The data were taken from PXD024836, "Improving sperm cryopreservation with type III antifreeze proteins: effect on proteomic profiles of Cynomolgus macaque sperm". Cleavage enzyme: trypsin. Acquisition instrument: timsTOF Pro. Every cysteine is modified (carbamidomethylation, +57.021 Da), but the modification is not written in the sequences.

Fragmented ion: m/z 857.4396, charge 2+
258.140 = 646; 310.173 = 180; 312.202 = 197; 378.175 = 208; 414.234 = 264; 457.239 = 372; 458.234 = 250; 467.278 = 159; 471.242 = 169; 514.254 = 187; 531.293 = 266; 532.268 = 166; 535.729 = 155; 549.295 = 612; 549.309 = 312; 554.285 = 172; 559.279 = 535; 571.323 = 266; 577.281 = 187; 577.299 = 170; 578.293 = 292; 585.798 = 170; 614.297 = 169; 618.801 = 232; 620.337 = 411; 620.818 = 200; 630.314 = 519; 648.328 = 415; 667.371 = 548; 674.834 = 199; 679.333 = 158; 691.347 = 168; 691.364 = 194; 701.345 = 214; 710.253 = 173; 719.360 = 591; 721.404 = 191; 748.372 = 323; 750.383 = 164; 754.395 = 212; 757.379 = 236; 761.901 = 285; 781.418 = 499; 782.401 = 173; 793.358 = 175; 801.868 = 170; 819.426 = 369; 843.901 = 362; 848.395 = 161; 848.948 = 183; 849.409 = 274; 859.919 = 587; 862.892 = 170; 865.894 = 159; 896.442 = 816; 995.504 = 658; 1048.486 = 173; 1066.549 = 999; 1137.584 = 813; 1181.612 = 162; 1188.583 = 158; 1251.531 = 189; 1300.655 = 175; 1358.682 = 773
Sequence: SLGVGYAAVDNPIFYK [0.99]
Modified residues: none; Calculated mass: 1712.8774 Da; Mass error: -7.4 ppm; Matched intensity: 51%; Bonds covered: 12 of 15; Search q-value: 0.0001; Order not shown by the fragments: S1-L2, P12-I13, Y15-K16
Fragment annotation:
258.140 = 646 "b3"; 310.173 = 180 "y2"; 312.202 = 197 "none"; 378.175 = 208 "none"; 414.234 = 264 "b5"; 457.239 = 372 "y3"; 458.234 = 250 "none"; 467.278 = 159 "none"; 471.242 = 169 "none"; 514.254 = 187 "none"; 531.293 = 266 "none"; 532.268 = 166 "none"; 535.729 = 155 "none"; 549.295 = 612 "a6"; 549.309 = 312 "none"; 554.285 = 172 "none"; 559.279 = 535 "b6-H2O"; 571.323 = 266 "none"; 577.281 = 187 "none"; 577.299 = 170 "b6"; 578.293 = 292 "none"; 585.798 = 170 "none"; 614.297 = 169 "none"; 618.801 = 232 "none"; 620.337 = 411 "a7"; 620.818 = 200 "none"; 630.314 = 519 "b7-H2O"; 648.328 = 415 "b7"; 667.371 = 548 "y5"; 674.834 = 199 "none"; 679.333 = 158 "y12^2"; 691.347 = 168 "none"; 691.364 = 194 "none"; 701.345 = 214 "b8-H2O"; 710.253 = 173 "none"; 719.360 = 591 "b8"; 721.404 = 191 "none"; 748.372 = 323 "y14-H2O^2"; 750.383 = 164 "none"; 754.395 = 212 "none"; 757.379 = 236 "y14^2"; 761.901 = 285 "none"; 781.418 = 499 "y6"; 782.401 = 173 "none"; 793.358 = 175 "none"; 801.868 = 170 "none"; 819.426 = 369 "none"; 843.901 = 362 "none"; 848.395 = 161 "none"; 848.948 = 183 "none"; 849.409 = 274 "none"; 859.919 = 587 "none"; 862.892 = 170 "none"; 865.894 = 159 "none"; 896.442 = 816 "y7"; 995.504 = 658 "y8"; 1048.486 = 173 "none"; 1066.549 = 999 "y9"; 1137.584 = 813 "y10"; 1181.612 = 162 "none"; 1188.583 = 158 "none"; 1251.531 = 189 "none"; 1300.655 = 175 "y11"; 1358.682 = 773 "none"